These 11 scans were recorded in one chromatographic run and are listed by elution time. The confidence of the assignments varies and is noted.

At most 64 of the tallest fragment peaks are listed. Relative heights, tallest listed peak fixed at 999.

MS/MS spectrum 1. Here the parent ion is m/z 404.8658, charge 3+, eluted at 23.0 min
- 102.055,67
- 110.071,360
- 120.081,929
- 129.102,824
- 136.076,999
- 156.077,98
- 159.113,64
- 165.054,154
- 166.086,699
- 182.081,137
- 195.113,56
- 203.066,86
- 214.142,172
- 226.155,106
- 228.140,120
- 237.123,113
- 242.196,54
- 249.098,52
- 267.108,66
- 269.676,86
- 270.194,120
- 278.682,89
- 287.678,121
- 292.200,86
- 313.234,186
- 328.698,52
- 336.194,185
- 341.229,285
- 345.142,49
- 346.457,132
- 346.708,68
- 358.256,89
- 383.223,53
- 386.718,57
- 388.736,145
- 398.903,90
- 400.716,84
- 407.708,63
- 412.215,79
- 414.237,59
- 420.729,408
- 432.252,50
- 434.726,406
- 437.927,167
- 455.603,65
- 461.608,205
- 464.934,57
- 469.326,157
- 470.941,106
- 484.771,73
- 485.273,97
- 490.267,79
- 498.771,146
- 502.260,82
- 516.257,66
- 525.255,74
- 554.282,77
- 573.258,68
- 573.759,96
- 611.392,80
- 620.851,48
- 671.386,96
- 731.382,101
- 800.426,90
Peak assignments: 182.081: y_1; 345.142: y_2; 731.382: b_6; 434.726: b_7^2; 516.257: b_8^2; 102.055: immonium E; 110.071: immonium H; 136.076: immonium Y
Putative peptide: RKSMVEHYY
P(correct): 0.90
Runners-up: nothing close
PTMs: none
Precursor error: -0.1 ppm

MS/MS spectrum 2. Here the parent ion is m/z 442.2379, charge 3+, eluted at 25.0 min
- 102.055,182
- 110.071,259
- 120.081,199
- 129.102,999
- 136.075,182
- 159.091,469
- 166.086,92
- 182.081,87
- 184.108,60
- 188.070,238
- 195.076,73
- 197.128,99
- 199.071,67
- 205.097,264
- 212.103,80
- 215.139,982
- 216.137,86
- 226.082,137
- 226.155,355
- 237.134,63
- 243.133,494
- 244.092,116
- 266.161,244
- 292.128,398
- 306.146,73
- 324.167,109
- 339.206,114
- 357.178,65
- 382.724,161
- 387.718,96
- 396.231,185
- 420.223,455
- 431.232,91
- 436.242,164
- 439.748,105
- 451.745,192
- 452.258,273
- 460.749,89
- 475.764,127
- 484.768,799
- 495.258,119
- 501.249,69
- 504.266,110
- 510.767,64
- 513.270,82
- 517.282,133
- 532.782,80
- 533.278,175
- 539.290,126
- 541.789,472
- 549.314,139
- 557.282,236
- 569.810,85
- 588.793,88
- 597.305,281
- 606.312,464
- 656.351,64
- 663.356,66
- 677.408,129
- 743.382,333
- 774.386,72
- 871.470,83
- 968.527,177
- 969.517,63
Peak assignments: 205.097: y_1; 292.128: y_2; 420.223: y_3; 557.282: y_4; 656.351: y_5; 743.382: y_6; 871.470: y_7; 436.242: y_7^2; 968.527: y_8; 484.768: y_8^2; 541.789: y_9^2; 606.312: y_10^2; 243.133: b_2; 357.178: b_3; 475.764: y_8-18^2; 532.782: y_9-18^2; 533.278: y_9-17^2; 597.305: y_10-18^2; 215.139: a_2; 184.108: internal NP-28; 212.103: internal NP; 226.082: internal EN-18; 226.155: internal PK; 237.134: internal VH; 244.092: internal EN; 266.161: internal HK; 324.167: internal SVH; 452.258: internal KSVH; 549.314: internal PKSVH; 677.408: internal PKSVHK; 102.055: immonium E; 110.071: immonium H; 159.091: immonium W
Putative peptide: LENPKSVHKSW
P(correct): 0.99
Runners-up: nothing close
PTMs: none
Precursor error: -1.3 ppm

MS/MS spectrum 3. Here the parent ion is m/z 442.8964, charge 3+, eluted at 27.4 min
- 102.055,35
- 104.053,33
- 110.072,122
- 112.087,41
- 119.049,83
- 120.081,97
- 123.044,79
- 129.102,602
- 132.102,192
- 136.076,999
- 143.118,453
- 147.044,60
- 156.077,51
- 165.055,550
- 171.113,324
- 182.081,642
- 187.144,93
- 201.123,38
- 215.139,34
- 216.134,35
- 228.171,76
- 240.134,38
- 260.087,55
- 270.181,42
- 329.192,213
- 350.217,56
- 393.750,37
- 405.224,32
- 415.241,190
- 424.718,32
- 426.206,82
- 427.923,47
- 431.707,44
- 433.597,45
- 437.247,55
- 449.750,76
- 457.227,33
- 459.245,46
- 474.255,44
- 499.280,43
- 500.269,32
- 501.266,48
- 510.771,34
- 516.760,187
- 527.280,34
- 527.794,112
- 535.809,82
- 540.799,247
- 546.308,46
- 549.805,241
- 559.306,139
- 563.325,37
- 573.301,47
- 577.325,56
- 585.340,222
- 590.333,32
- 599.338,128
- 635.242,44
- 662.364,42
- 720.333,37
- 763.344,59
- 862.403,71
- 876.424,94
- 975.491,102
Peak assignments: 182.081: y_1; 171.113: b_2; 270.181: b_3; 459.245: b_9^2; 516.760: b_10^2; 573.301: b_11^2; 143.118: a_2; 260.087: internal SGD; 136.076: immonium Y
Putative peptide: AVVKC[Carbamidomethyl]SKSGDLY
P(correct): 0.90
Runners-up: nothing close
PTMs: carbamidomethylation on C5
Precursor error: +1.8 ppm

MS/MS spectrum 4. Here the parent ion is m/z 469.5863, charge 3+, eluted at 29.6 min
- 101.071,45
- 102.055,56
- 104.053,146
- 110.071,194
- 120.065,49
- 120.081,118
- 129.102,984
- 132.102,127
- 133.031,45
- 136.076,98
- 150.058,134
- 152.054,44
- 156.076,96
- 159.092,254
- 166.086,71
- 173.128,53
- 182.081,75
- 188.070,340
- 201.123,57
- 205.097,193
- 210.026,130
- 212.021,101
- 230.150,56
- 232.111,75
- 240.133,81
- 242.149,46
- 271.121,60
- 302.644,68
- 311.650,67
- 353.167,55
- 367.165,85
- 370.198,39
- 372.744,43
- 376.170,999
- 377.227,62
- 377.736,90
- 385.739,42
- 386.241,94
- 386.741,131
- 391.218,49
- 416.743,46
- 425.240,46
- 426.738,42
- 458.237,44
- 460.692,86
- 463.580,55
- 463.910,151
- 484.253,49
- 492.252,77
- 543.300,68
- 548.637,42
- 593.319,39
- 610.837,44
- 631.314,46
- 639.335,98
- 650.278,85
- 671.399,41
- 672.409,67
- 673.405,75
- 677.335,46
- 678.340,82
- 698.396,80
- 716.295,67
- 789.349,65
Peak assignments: 205.097: y_1; 631.314: y_10-17^2; 240.133: b_2-17; 120.081: b_2-18^2; 370.198: b_3-18; 484.253: b_4-17; 593.319: b_10-17^2; 463.580: prec-18^3; 463.910: prec-17^3; 101.071: immonium Q; 102.055: immonium E; 104.053: immonium M; 159.092: immonium W
Putative peptide: KQMLSEKQTKW
P(correct): 0.60
Runners-up: nothing close

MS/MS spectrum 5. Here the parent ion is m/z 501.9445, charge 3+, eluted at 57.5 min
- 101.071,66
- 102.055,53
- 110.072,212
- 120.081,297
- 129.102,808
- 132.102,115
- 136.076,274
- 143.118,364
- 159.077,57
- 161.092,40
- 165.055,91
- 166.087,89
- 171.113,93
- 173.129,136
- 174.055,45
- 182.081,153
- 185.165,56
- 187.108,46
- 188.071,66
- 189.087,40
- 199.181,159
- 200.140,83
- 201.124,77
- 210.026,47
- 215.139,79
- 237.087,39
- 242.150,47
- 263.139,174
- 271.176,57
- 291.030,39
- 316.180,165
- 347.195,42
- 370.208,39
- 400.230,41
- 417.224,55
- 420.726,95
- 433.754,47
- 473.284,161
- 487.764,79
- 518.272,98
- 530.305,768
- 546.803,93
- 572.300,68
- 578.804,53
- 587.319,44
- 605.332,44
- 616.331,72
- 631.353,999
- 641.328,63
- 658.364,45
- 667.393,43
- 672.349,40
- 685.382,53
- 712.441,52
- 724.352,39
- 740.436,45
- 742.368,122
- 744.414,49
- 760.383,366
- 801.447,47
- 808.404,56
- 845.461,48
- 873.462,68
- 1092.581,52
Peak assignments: 132.102: y_1; 473.284: y_4; 530.305: y_5; 631.353: y_6; 316.180: y_6^2; 658.364: y_13^2; 189.087: b_2; 616.331: b_6; 760.383: b_8; 873.462: b_9; 487.764: b_10^2; 370.208: b_4-18; 742.368: b_8-18; 161.092: a_2
Putative peptide: TSKADLSGITGARNL
P(correct): 0.90
Runners-up: nothing close
PTMs: none
Precursor error: +4.3 ppm

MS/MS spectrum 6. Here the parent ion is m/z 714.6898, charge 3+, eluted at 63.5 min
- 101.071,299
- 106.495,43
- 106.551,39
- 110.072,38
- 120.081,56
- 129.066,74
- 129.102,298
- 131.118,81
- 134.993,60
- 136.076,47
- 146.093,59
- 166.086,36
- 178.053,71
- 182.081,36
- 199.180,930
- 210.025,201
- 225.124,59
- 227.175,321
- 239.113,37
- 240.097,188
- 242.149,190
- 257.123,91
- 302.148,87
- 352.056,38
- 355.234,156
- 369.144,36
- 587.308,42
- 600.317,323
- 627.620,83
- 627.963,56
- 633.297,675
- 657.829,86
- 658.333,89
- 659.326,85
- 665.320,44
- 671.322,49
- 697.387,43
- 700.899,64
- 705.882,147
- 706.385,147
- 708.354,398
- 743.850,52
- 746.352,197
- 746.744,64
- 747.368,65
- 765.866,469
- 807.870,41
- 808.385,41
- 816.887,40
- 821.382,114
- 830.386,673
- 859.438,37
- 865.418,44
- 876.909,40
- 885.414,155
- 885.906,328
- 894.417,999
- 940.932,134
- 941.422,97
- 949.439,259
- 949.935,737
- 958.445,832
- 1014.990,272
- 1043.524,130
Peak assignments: 302.148: y_2; 659.326: y_5; 746.352: y_6; 859.438: y_7; 1043.524: y_9; 600.317: y_10^2; 657.829: y_11^2; 708.354: y_12^2; 765.866: y_13^2; 830.386: y_14^2; 894.417: y_15^2; 958.445: y_16^2; 1014.990: y_17^2; 227.175: b_2; 355.234: b_3; 821.382: y_14-18^2; 885.414: y_15-18^2; 885.906: y_15-17^2; 949.439: y_16-18^2; 949.935: y_16-17^2; 199.180: a_2; 242.149: internal LQ; 257.123: internal QQ; 101.071: immonium Q; 658.333: y_11^2 13C
Putative peptide: ILQQEDTDRPSISSNRPW
P(correct): 0.99
Runners-up: nothing close
PTMs: none
Precursor error: -1.2 ppm

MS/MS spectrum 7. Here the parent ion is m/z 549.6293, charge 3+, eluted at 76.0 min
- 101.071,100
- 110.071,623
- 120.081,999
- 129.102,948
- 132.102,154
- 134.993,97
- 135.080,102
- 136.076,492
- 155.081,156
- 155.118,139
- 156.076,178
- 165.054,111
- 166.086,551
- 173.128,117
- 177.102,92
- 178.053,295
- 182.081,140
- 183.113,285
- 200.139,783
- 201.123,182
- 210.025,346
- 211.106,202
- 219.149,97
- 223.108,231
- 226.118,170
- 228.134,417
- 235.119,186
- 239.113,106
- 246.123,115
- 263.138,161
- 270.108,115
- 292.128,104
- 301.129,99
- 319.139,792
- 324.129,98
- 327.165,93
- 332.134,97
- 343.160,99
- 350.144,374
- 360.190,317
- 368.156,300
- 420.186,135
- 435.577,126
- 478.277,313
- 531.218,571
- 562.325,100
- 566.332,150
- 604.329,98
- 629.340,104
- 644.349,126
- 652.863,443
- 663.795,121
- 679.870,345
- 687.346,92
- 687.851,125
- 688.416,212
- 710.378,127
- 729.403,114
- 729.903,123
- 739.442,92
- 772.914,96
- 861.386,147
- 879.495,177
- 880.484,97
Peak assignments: 182.081: y_1; 566.332: y_4; 879.495: y_7; 604.329: y_11^2; 652.863: y_12^2; 435.577: y_12^3; 710.378: y_13^2; 228.134: b_2; 343.160: b_3; 292.128: y_2-18; 644.349: y_12-17^2; 211.106: b_2-17; 200.139: a_2; 226.118: internal PGA; 270.108: internal DPG; 327.165: internal PGAT; 101.071: immonium Q; 136.076: immonium Y
Putative peptide: NLDPGATVAEIKKQY
P(correct): 0.90
Runners-up: nothing close
PTMs: none
Precursor error: -0.9 ppm

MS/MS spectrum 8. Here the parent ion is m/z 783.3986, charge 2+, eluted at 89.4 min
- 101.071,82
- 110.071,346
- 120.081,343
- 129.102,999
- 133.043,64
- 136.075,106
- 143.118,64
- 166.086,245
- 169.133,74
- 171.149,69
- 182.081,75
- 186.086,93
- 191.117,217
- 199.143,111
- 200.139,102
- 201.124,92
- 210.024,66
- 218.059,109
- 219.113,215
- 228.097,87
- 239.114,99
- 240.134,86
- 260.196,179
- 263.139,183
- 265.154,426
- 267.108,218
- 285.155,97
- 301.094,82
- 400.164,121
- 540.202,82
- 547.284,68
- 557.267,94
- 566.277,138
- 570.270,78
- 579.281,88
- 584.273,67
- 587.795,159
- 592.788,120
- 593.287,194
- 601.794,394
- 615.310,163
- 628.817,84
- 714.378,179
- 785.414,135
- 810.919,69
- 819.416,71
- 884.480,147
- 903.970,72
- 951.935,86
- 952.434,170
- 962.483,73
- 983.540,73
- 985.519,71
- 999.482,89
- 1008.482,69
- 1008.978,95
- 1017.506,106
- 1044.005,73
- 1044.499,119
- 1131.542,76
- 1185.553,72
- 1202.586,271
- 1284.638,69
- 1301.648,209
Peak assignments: 166.086: y_1; 265.154: y_2; 218.059: b_2; 1017.506: b_10; 1131.542: b_11; 566.277: b_11^2; 1202.586: b_12; 601.794: b_12^2; 1301.648: b_13; 301.094: b_3-18; 400.164: b_4-18; 570.270: b_6-18; 999.482: b_10-18; 557.267: b_11-18^2; 1185.553: b_12-17; 592.788: b_12-18^2; 593.287: b_12-17^2; 285.155: internal VNA; 120.081: immonium F; 133.043: immonium C(cam)
Putative peptide: GC[Carbamidomethyl]TVGLKDSVNAVVF
P(correct): 0.90
Runners-up: nothing close
PTMs: carbamidomethylation on C2
Precursor error: -5.9 ppm

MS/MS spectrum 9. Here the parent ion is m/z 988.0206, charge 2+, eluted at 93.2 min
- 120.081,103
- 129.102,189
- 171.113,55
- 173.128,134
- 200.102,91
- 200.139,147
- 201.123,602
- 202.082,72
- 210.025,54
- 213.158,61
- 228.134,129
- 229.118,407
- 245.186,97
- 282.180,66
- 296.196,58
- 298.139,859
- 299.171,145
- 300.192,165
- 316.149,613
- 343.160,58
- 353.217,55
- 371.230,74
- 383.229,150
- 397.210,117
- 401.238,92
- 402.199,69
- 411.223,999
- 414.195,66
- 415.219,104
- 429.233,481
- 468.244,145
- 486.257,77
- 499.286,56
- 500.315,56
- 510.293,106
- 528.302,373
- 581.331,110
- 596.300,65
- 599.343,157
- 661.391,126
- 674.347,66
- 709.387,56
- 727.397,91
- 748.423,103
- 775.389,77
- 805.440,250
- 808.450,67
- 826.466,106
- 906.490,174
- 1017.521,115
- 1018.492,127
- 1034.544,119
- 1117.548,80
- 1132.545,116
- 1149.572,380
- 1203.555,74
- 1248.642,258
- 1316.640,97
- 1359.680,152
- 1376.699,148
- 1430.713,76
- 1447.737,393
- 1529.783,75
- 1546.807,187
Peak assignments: 245.186: y_2; 661.391: y_6; 748.423: y_7; 805.440: y_8; 906.490: y_9; 1034.544: y_10; 1149.572: y_11; 1248.642: y_12; 1376.699: y_13; 1447.737: y_14; 1546.807: y_15; 229.118: b_2; 316.149: b_3; 429.233: b_4; 528.302: b_5; 599.343: b_6; 727.397: b_7; 826.466: b_8; 1529.783: b_15; 1017.521: y_10-17; 1132.545: y_11-17; 1359.680: y_13-17; 1430.713: y_14-17; 298.139: b_3-18; 411.223: b_4-18; 510.293: b_5-18; 581.331: b_6-18; 709.387: b_7-18; 808.450: b_8-18; 201.123: a_2; 401.238: a_4; 171.113: internal VA; 200.102: internal AQ; 200.139: internal QV-28; 202.082: internal SN; 213.158: internal IV; 228.134: internal QV; 282.180: internal SIV-18; 299.171: internal VAQ; 300.192: internal SIV; 343.160: internal QVD; 371.230: internal SIVA; 402.199: internal SSNL; 414.195: internal AQVD
Putative peptide: DISIVAQVDQTGSKSSNLL
P(correct): 0.99
Runners-up: nothing close
PTMs: none
Precursor error: -0.2 ppm

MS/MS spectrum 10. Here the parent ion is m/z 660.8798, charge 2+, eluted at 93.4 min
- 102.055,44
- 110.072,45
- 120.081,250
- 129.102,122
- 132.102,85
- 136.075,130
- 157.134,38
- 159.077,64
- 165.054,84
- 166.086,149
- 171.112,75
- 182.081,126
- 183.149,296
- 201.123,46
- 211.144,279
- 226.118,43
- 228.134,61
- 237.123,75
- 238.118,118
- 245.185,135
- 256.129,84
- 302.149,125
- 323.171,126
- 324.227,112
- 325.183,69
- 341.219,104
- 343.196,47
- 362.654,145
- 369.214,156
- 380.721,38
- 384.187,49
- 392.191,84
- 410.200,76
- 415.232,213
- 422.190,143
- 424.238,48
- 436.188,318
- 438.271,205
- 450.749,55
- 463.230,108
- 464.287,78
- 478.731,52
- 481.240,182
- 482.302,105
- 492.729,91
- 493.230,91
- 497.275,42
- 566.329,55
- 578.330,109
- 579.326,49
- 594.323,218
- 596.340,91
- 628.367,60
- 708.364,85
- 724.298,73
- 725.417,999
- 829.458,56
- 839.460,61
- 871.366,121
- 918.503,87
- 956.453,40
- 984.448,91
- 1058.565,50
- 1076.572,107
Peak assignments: 132.102: y_1; 245.185: y_2; 628.367: y_6; 725.417: y_7; 839.460: y_8; 159.077: b_2; 256.129: b_3; 369.214: b_4; 482.302: b_5; 596.340: b_6; 918.503: b_9; 1076.572: b_11; 238.118: b_3-18; 464.287: b_5-18; 578.330: b_6-18; 1058.565: b_11-18; 228.134: a_3; 341.219: a_4; 323.171: internal PPQ; 324.227: internal PII; 384.187: internal PQSA; 410.200: internal PPQS; 438.271: internal PIIN; 481.240: internal PPQSA; 594.323: internal PPQSAI
Putative peptide: GTPIINPPQSAIL
P(correct): 0.99
Runners-up: nothing close
PTMs: none
Precursor error: +0.1 ppm

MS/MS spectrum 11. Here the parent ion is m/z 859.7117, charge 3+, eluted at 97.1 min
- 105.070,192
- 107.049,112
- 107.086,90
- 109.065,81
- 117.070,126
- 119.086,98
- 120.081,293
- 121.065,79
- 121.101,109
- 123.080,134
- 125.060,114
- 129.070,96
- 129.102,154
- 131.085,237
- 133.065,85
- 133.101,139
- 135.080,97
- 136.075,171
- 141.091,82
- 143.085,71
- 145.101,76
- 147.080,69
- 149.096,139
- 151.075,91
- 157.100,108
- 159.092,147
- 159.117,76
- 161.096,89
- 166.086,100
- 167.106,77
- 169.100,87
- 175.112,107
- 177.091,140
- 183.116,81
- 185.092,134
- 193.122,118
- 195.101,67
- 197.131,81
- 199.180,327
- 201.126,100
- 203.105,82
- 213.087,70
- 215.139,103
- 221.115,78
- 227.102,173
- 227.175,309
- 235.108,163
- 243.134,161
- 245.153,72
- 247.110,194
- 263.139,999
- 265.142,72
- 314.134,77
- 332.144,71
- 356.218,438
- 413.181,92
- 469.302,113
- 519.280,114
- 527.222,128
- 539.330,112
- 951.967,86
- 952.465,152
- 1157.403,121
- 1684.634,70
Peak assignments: 166.086: y_1; 263.139: y_2; 227.175: b_2; 356.218: b_3; 469.302: b_4; 199.180: a_2; 413.181: internal PEW; 519.280: internal LEIY; 527.222: internal PEWN; 120.081: immonium F; 136.075: immonium Y; 159.092: immonium W
Putative peptide: LLEIYPEWNPDNDTGHTM[Oxidation]GDPF
P(correct): 0.60
Runners-up: nothing close

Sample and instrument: Organism of origin: Homo sapiens. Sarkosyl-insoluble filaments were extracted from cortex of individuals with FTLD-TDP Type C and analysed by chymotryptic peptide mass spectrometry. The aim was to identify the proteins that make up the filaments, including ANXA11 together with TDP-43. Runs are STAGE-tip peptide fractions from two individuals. Experimental condition: material: prefrontal cortex, sarkosyl-insoluble filament extract; clinical group: FTLD-TDP type C; extract: sarkosyl-insoluble, chymotrypsin digest; fraction: 4. Enzyme: chymotrypsin. Spectra from Q Exactive Plus, fragmentation method HCD.